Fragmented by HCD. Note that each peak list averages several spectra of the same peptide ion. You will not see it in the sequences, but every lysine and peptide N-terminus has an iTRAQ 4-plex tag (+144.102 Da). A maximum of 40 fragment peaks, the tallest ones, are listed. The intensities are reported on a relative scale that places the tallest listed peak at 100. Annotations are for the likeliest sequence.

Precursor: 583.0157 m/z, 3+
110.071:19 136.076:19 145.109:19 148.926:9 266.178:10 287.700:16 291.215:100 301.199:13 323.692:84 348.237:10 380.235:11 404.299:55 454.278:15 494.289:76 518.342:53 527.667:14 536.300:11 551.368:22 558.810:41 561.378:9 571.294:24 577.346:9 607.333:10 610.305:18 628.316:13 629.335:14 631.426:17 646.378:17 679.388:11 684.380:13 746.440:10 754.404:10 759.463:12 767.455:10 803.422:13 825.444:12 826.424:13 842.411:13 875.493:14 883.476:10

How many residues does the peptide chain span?
The peptide has 11 residues.

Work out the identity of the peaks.
y1 +K	291.215
y2 +I	404.299
y3 +N	518.342
y4 +I	631.426
y6 +DE	875.493
b2++ +KN	266.178
b3 +D	646.378
b3++	323.692
b4 +I	759.463
b4++	380.235
b6++ +LD	494.289
b7++ +E	558.810
precursor-NH3+++	577.346
cleaved tag	145.109

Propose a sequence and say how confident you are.
KNDILDEINIK
Chance of being right: 99%

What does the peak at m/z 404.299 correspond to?
Ion y2 is the peak at m/z 404.299: the last 2 residues (IK), charge 1+.

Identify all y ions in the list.
y1, y2, y3, y4 and y6.